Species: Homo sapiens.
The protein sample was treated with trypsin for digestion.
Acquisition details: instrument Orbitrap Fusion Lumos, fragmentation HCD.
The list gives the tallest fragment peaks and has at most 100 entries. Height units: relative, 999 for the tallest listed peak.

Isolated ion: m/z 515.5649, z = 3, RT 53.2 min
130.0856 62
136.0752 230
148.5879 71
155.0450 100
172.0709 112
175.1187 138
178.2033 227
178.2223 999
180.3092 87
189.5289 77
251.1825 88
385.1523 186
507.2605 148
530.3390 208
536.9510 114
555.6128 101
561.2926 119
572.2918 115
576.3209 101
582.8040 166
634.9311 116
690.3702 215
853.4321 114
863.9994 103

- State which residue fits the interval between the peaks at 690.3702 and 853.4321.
  For a gap of 163.0619, the match is tyrosine (Y), with residue mass 163.0633.

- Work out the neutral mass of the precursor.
  1543.673 Da, found by subtracting 1.00728 from the m/z and multiplying the difference by 3.

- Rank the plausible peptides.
  GNEFEDYC[+57.0215]LK[+114.0429]R
How sure: 99%

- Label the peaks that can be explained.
  imm(Y) 136.0752, y4 690.3702, y3 530.3390, y1 175.1187, y5 853.4321, b2 172.0709, b2-17 155.0450

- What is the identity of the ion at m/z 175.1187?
  Peak m/z 175.1187 -> y1: the last residue (R), charge 1+.

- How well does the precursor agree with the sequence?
  +0.2 ppm, based on a calculated m/z of 515.5648.

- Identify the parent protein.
  Probable ATP-dependent RNA helicase DDX6 (DDX6, P26196), residues 95 to 105.